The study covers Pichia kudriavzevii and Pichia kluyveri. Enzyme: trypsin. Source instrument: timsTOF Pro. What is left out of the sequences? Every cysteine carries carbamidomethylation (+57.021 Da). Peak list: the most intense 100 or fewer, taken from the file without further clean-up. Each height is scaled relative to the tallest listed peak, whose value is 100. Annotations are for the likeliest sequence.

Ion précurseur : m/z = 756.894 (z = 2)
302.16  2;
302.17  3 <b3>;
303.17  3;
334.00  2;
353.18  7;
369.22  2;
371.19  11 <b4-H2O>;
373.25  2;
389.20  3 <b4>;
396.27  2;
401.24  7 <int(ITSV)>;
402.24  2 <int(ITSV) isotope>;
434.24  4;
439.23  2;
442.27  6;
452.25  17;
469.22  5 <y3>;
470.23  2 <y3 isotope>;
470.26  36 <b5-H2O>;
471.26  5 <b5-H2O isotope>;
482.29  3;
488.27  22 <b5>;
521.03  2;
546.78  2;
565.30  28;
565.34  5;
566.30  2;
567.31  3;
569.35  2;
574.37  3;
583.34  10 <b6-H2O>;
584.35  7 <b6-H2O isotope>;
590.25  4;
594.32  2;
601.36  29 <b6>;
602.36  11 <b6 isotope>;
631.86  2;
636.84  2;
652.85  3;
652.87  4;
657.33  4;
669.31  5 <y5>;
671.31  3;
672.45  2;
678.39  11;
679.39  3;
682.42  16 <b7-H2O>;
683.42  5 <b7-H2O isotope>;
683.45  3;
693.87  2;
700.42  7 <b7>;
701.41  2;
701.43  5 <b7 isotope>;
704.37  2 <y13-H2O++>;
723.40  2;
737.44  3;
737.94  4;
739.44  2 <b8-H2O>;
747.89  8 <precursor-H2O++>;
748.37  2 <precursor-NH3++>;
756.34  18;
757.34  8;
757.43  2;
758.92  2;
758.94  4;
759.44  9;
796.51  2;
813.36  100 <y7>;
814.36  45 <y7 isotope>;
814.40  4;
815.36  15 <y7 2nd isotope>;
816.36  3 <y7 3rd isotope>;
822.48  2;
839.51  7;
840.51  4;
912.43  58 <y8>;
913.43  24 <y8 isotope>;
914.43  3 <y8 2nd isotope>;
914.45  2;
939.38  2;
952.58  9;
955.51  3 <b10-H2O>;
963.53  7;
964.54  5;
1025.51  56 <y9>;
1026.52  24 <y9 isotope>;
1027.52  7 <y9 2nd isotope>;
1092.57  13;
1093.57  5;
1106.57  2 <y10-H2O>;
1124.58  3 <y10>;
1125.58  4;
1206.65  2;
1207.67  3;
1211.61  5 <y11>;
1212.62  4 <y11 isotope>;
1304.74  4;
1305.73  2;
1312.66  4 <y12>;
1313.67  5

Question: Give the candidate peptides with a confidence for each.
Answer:
#1 SITSVLVGSEAMYR | 0.99

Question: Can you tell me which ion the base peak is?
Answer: For m/z 813.36, the assignment is y7: the last 7 residues (GSEAMYR), charge 1+.